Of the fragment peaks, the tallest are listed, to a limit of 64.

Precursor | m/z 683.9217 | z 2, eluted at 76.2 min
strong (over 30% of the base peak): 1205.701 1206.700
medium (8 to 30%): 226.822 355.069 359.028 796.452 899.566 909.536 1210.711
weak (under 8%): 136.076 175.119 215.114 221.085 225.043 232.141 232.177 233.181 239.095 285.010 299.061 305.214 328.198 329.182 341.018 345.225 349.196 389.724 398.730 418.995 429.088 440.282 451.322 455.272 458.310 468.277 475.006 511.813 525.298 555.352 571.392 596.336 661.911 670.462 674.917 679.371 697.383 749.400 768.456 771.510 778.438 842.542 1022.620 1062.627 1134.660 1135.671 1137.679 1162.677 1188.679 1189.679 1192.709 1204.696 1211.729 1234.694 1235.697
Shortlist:
1. (tmtpro)-YGATVILLGR (very strong, 99%)
Mods: a TMTpro tag on the N-terminus; Molecular formula: C57[13C]7H108N14[15N]2O16; Error: -1.2 ppm; Intensity explained: 26%; Bonds covered: 9 of 9; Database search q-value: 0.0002; Neutral mass: 1365.829 Da; Stretches of unproven order: none
Fragment assignments: 796.452 [b5] | 909.536 [b6] | 899.566 [y9] | 697.383 [b4] | 175.119 [y1] | 468.277 [b1] | 305.214 [intact tag] | 1022.620 [b7] | 440.282 [a1] | 670.462 [y6] | 136.076 [imm Y] | 328.198 [y3-NH3] | 771.510 [y7] | 596.336 [b3] | 679.371 [b4-H2O] | 674.917 [precursor-H2O^2+] | 232.141 [y2] | 525.298 [b2] | 458.310 [y4] | 778.438 [b5-H2O] | 571.392 [y5] | 842.542 [y8] | 345.225 [y3] | 215.114 [y2-NH3] | 329.182 [internal GATV] | 768.456 [a5]

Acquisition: Digestion protease: trypsin. MS instrument: Orbitrap Fusion Lumos.